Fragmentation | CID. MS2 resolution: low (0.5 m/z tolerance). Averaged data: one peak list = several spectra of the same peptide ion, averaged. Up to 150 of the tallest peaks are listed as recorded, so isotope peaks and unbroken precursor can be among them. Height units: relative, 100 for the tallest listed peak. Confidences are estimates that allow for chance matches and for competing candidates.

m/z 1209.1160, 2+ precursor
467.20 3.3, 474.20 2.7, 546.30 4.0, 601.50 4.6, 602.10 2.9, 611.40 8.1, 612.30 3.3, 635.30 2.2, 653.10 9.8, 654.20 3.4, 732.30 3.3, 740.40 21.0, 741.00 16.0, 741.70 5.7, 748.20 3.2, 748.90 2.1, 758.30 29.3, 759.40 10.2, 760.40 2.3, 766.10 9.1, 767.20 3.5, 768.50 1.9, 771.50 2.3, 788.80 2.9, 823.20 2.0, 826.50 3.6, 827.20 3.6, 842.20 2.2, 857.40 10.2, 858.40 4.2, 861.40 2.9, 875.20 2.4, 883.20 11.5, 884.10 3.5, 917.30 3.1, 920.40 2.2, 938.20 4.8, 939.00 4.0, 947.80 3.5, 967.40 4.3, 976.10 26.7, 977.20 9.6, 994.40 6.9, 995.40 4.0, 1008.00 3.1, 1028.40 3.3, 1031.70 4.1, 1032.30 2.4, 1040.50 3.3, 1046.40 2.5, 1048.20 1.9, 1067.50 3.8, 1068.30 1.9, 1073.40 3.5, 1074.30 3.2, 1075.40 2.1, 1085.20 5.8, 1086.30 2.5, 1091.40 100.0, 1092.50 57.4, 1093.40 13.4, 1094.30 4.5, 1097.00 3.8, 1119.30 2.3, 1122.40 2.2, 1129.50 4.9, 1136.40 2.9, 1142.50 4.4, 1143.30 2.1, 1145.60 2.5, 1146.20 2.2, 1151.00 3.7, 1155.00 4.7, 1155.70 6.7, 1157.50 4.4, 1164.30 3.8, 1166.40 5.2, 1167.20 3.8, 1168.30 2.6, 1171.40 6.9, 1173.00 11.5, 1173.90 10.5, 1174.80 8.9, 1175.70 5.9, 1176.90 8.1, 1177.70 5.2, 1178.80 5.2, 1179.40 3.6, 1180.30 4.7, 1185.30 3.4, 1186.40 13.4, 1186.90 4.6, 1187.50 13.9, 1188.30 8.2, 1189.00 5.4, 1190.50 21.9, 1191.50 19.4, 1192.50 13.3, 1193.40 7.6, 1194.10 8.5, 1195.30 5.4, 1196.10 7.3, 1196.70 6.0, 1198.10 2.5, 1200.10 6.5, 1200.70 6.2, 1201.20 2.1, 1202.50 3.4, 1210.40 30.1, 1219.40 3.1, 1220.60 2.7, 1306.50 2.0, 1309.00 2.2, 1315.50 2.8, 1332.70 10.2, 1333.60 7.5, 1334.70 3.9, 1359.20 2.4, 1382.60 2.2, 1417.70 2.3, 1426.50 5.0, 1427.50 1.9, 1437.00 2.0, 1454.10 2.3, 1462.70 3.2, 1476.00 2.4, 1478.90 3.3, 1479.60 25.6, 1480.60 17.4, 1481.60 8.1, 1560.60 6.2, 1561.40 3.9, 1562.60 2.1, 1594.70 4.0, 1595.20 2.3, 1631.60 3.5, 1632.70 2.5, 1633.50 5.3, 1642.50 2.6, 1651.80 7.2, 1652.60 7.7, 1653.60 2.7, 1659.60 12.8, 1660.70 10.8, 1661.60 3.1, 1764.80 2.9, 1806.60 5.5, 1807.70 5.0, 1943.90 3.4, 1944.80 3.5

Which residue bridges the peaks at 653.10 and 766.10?
The spacing of 113.00 matches leucine or isoleucine (L/I), whose residue mass is 113.08.

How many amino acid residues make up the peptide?
The peptide is 21 residues long.

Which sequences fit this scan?
Q[Gln->pyro-Glu]LLEGEIGDFLQPHVFHAVER
Reliability: 99%
Could also be: n/a

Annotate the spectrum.
474.20  y4
611.40  y5
758.30  y6
857.40  y7
994.40  y8
1091.40  y9
1219.40  y10
1332.70  y11
1479.60  y12
740.40  y12(2+)
1594.70  y13
1651.80  y14
1764.80  y15
883.20  y15(2+)
976.10  y17(2+)
467.20  b4
653.10  b6
766.10  b7
823.20  b8
938.20  b9
1560.60  b14
1659.60  b15
1943.90  b17
1073.40  y9-H2O
1202.50  y10-NH3
1315.50  y11-NH3
635.30  b6-H2O
748.20  b7-H2O
920.40  b9-H2O
612.30  y5+i
654.20  b6+i
759.40  y6+i
767.20  b7+i
858.40  y7+i
995.40  y8+i
1092.50  y9+i
1220.60  y10+i
1333.60  y11+i
1480.60  y12+i
1561.40  b14+i
1660.70  b15+i
1944.80  b17+i

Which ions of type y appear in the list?
y4, y5, y6, y7, y8, y9, y10, y11, y12, y13, y14, y15 and y17.

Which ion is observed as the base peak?
It is y9 at m/z 1091.40: the last 9 residues (PHVFHAVER), charge 1+.

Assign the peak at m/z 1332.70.
m/z 1332.70 is labelled y11, which refers to the last 11 residues (LQPHVFHAVER), charge 1+.